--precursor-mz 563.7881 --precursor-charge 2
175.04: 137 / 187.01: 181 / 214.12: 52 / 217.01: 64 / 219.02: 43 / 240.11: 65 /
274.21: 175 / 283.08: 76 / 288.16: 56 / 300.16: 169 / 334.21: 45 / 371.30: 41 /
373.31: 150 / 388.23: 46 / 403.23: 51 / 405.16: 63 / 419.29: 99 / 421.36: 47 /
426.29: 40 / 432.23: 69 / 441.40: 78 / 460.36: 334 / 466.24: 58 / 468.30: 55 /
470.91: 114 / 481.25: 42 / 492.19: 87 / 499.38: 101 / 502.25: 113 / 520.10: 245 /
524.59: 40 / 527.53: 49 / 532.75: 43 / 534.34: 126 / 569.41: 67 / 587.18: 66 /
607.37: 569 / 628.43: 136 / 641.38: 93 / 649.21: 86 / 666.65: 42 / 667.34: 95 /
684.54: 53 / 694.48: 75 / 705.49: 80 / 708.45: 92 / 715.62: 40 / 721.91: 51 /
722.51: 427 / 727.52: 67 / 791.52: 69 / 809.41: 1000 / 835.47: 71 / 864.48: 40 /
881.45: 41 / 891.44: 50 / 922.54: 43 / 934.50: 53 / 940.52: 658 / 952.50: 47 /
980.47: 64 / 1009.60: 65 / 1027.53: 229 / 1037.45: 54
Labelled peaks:
y1: 175.04
y2: 274.21
y3: 373.31
y4: 460.36
y5: 607.37
y6: 722.51
y7: 809.41
y8: 940.52
y8++: 470.91
y9: 1027.53
b2: 187.01
b4: 405.16
b5: 520.10
b6: 667.34
b9: 952.50
y7-H2O: 791.52
y8-H2O: 922.54
y9-H2O: 1009.60
b3-H2O: 300.16
b5-H2O: 502.25
b6-H2O: 649.21
b8-H2O: 835.47
b9-H2O: 934.50
Candidates:
  VSMSDFSVVR 99%
Molecular formula: C48H79N13O16S
Monoisotopic mass: 1125.5488 Da
Precursor mass error: +11.4 ppm
Backbone bonds with an ion: 9 of 9
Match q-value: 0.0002
Protein: 1,2-Dihydroxy-3-keto-5-methylthiopentene dioxygenase, putative (CGC20_20405, A0A3S7X8L3)
Protein positions: 135-144
Species: Leishmania donovani
Residues the ladder does not order: none

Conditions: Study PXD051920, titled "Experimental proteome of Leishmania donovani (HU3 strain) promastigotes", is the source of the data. The sample comes from Leishmania donovani. Mid-log promastigotes lysed in SDS/urea buffer; S-Trap trypsin digestion or short-run SDS-PAGE in-gel digestion with trypsin or chymotrypsin; C18 desalting; nanoLC (180 min gradient, C18) on LTQ-Orbitrap Velos Pro, top-20 DDA with dynamic exclusion. Protease used: trypsin. Acquisition was done on LTQ Orbitrap Velos. Fragment masses are of low resolution, good to about 0.5 m/z.